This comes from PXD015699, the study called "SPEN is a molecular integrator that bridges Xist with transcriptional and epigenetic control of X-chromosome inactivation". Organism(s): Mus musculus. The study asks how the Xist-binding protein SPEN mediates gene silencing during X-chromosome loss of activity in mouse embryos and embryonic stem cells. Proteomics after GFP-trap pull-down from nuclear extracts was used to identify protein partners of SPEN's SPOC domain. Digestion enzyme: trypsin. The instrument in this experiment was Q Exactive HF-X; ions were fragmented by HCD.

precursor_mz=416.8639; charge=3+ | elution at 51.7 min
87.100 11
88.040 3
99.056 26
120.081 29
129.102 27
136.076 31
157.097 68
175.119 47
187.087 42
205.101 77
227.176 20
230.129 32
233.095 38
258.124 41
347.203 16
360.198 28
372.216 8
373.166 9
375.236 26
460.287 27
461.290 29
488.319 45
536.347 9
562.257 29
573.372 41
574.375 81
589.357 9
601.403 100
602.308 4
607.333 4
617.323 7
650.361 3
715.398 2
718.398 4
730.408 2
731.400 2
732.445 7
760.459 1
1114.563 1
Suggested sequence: WWNSLSDGQR (highly likely, 90%)
Theoretical neutral mass: 1247.5683 Da
Explained intensity: 12%
Bonds covered: 4 of 9
Organism: Mus musculus
Observed mass: 1247.570 Da
Order not fixed by the main ion series: N3-L5, S6-D7, G8-Q9
Assignments: 88.04 imm D, 175.12 y(1), 360.20 y(3), 373.17 b(2), 562.26 y(5)